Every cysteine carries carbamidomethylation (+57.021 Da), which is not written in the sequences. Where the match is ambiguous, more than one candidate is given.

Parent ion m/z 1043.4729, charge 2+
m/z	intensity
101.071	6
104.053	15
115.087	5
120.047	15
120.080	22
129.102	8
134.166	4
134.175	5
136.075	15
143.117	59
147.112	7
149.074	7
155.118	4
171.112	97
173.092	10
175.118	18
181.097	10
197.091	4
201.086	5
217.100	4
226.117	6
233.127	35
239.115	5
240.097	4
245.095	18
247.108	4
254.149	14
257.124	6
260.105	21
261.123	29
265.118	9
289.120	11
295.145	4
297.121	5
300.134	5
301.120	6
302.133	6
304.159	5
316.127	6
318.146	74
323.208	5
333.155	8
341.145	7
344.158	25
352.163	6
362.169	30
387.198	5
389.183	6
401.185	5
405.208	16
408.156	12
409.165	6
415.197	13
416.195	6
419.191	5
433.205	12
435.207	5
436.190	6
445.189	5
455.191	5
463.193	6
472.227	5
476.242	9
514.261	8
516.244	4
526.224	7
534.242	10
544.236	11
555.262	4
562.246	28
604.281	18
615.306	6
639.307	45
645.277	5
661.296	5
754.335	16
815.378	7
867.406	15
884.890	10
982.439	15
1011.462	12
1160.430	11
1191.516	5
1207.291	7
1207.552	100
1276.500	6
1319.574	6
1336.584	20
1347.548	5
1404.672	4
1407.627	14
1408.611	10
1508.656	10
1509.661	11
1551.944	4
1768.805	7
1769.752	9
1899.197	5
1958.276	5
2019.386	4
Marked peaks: y1 175.118 | y2 304.159 | y3 405.208 | y4 476.242 | y5 639.307 | y6 754.335 | y7 867.406 | y8 982.439 | y10 1207.552 | y10^2 604.281 | y11 1336.584 | y12 1407.627 | y13 1508.656 | y15 1768.805 | y15^2 884.890 | b2 171.112 | b3 318.146 | b4 415.197 | y3-H2O 387.198 | y11-NH3 1319.574 | b3-CH4SO 254.149 | b3-H2O 300.134 | b5-CH4SO 514.261 | b6-CH4SO 615.306 | b6-H2O 661.296 | a2 143.117 | p-CH4SO^2 1011.462 | int. TA 173.092 | int. AE 201.086 | int. M(ox)P-CO 217.100 | int. PQ 226.117 | int. M(ox)P 245.095 | int. YT-H2O 247.108 | int. IM(ox) 261.123 | int. YT 265.118 | int. TAE 302.133 | int. PQD 341.145 | int. PYT-H2O 344.158 | int. PYT 362.169 | int. M(ox)PY 408.156 | int. PYTA 433.205 | int. PYTAE 562.246 | imm. Q 101.071 | imm. M 104.053 | imm. Y 136.075 | y13 isotope 1509.661
ID: GIM(ox)PYTAEPQDIDYATER
P(correct): 99%
Modified residues: oxidation on M3 | Elemental formula: C90H136N22O33S | Theoretical neutral mass: 2084.9361 Da | Precursor mass error: -2.3 ppm | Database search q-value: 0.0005 | Measured neutral mass: 2084.931 Da

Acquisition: Digestion: trypsin. Run on Q Exactive, fragmented with HCD.